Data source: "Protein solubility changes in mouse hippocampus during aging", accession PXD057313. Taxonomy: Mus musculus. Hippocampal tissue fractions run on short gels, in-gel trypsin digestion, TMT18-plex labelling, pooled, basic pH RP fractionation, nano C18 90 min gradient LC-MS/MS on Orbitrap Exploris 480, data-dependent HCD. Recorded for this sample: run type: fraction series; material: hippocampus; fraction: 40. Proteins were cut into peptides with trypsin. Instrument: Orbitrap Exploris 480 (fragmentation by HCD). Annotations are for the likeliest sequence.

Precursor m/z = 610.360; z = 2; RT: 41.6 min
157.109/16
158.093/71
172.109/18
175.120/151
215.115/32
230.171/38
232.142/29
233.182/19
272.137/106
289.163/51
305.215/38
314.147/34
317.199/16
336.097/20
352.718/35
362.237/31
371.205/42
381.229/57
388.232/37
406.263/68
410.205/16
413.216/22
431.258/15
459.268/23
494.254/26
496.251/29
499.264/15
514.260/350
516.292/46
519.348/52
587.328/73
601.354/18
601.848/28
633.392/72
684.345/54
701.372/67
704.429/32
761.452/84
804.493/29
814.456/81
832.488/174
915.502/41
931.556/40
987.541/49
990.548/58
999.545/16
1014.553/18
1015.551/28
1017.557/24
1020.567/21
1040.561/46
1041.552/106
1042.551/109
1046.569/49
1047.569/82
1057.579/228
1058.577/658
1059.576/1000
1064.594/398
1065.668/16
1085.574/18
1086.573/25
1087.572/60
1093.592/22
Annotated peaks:
- 175.120: y1
- 232.142: y2
- 289.163: y3
- 388.232: y4
- 459.268: y5
- 516.292: y6
- 587.328: y7
- 701.372: y8
- 814.456: y9
- 406.263: b1
- 519.348: b2
- 633.392: b3
- 704.429: b4
- 761.452: b5
- 832.488: b6
- 931.556: b7
- 157.109: y1-H2O
- 158.093: y1-NH3
- 215.115: y2-NH3
- 272.137: y3-NH3
- 371.205: y4-NH3
- 499.264: y6-NH3
- 684.345: y8-NH3
- 804.493: a6
- 601.354: prec-H2O^2
- 601.848: prec-NH3^2
- 314.147: internal NAGA
- 305.215: intact tag
Likeliest peptide: [TMTpro]-TLNAGAVGGR
P(correct): 99%
Molecular formula: C45[13C]7H91N15[15N]2O16
Calculated mass: 1218.7005 Da
Intensity explained: 29%
Backbone bonds with an ion: 9 of 9
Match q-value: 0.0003
Organism: Mus musculus
Measured neutral mass: 1218.705 Da